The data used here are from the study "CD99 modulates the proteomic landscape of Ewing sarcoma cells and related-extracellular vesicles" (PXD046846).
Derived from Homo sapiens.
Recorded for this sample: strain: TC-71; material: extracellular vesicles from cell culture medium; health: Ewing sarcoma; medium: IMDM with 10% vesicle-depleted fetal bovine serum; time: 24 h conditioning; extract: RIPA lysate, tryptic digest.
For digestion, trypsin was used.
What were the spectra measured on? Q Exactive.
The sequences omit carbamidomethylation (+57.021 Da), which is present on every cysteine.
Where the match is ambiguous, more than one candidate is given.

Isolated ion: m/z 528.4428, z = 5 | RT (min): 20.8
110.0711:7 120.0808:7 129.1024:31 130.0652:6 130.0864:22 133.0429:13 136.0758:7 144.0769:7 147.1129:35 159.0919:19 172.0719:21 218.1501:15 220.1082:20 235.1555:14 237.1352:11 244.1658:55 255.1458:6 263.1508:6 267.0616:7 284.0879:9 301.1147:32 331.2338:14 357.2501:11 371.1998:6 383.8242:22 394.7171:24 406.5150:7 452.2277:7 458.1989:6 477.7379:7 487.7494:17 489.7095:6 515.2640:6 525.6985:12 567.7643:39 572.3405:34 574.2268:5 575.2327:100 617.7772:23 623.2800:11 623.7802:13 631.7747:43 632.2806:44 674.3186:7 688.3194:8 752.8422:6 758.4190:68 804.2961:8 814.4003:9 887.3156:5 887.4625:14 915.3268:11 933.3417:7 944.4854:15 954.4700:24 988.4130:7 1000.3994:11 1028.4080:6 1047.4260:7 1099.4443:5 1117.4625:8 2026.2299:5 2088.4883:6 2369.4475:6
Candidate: (+26.02)-VHKECCHGDLLECADDRADLAK
Match probability: 50%
Alternative assignments: something else (confidence 50%)
Peak labels: H immonium = 110.0711 | y1-H2O = 129.1024 | y1-NH3 = 130.0864 | C(cam) immonium = 133.0429 | y1 = 147.1129 | y2 = 218.1501 | a2 = 235.1555 | b2 = 263.1508 | y3 = 331.2338 | b9+++ = 383.8242 | y7++ = 394.7171 | y8++ = 452.2277 | internal ADDR = 458.1989 | y9++ = 487.7494 | y10++ = 567.7643 | b9++ = 575.2327 | y11-H2O++ = 623.2800 | y11-H2O++ isotope = 623.7802 | b10++ = 631.7747 | y11++ = 632.2806 | b11++ = 688.3194 | b12++ = 752.8422